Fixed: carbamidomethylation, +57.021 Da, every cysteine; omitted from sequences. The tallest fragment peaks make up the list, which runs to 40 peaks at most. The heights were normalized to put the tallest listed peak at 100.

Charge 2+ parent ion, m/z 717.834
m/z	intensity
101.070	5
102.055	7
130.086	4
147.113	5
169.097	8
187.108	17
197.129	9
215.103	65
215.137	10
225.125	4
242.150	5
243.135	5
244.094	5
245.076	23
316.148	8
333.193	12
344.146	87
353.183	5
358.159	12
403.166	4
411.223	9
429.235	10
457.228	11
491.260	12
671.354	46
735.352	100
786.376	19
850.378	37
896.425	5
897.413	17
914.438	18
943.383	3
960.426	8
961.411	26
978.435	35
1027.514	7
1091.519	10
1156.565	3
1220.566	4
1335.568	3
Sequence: VDEIQDPM[+15.9949]GTWK
Confidence in the match: 0.98
Modified residues: oxidation on M8 | Elemental formula: C62H95N15O22S | Matched intensity: 90% | Bond coverage: 8 of 11 | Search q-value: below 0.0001 | From protein: 5-oxoprolinase (SMACR_03136, A0A8S8ZXX1) | Species: Sordaria macrospora | Order taken from the database: V1-D2, P7-M8, G9-T10
Annotated peaks:
101.070	5	imm Q
102.055	7	imm E
130.086	4	y1-NH3
147.113	5	y1
169.097	8	?
187.108	17	a2
197.129	9	?
215.103	65	b2
215.137	10	internal-EI-CO
225.125	4	internal-EI-H2O
242.150	5	internal-IQ
243.135	5	internal-EI
244.094	5	internal-QD
245.076	23	internal-DE
316.148	8	a3
333.193	12	y2
344.146	87	b3
353.183	5	?
358.159	12	internal-DEI
403.166	4	internal-PM[+15.9949]GT
411.223	9	?
429.235	10	a4
457.228	11	b4
491.260	12	y4
671.354	46	y6-CH4SO
735.352	100	y6
786.376	19	y7-CH4SO
850.378	37	y7
896.425	5	?
897.413	17	?
914.438	18	y8-CH4SO
943.383	3	?
960.426	8	y8-H2O
961.411	26	y8-NH3
978.435	35	y8
1027.514	7	?
1091.519	10	y9
1156.565	3	y10-CH4SO
1220.566	4	y10
1335.568	3	?

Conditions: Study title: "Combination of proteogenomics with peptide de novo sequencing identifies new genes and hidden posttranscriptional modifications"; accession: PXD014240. The sample was obtained from Sordaria macrospora. Sample conditions: strain: R19027 (wild type); genotype: wild type; genome: PRJNA391581; material: mycelium; time: 7 days; medium: BMM liquid medium; method: trypsin digestion, pH 8. Digestion protease: trypsin.